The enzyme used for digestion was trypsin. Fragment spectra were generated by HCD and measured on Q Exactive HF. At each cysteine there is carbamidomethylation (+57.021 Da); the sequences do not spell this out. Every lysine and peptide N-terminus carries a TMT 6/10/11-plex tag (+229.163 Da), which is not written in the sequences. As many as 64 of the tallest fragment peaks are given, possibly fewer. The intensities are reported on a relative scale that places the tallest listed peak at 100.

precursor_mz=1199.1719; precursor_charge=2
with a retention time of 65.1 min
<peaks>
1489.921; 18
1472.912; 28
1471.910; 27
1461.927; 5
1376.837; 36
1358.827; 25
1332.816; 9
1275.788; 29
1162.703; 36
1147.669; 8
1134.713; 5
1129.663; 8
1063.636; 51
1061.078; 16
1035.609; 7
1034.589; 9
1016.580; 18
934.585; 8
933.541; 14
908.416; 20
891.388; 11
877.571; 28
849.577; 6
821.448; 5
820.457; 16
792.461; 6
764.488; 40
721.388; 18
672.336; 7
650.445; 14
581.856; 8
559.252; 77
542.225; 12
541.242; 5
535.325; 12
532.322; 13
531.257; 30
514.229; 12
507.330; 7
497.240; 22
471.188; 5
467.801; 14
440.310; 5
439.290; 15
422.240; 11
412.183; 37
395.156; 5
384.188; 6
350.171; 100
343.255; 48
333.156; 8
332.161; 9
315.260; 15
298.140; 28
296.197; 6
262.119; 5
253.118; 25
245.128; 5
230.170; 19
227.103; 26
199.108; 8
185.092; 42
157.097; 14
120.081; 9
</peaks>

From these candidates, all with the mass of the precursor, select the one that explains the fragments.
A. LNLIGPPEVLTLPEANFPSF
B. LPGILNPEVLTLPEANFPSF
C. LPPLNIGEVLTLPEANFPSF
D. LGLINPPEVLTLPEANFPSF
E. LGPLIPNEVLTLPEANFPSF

LPPLNIGEVLTLPEANFPSF, option C. Ion types: b and y; matched: 11 for A, 12 for B, 15 for C, 11 for D and 11 for E.

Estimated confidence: 0.99
Annotation:
  350.171 y3
  559.252 int. PEANF
  1063.636 b8
  343.255 b1
  185.092 int. PS
  764.488 b5
  412.183 int. PEAN
  1162.703 b9
  1376.837 b11
  1275.788 b10
  877.571 b6
  298.140 int. PEA
  1472.912 b12-H2O 13C
  1471.910 b12-H2O
  227.103 int. PE
  1358.827 b11-H2O
  253.118 y2
  497.240 y4
  908.416 y8
  230.170 intact tag
  1489.921 b12
  315.260 a1
  157.097 int. PS-CO
  650.445 b4
  535.325 int. PPLNI
  891.388 y8-NH3
  422.240 int. PPLN
  332.161 y3-H2O
  120.081 imm. F
  199.108 int. PE-CO
  333.156 int. ANF
  934.585 b7
  849.577 a6
  440.310 b2
  245.128 int. FP
  1461.927 a12
  1134.713 a9
  262.119 int. NF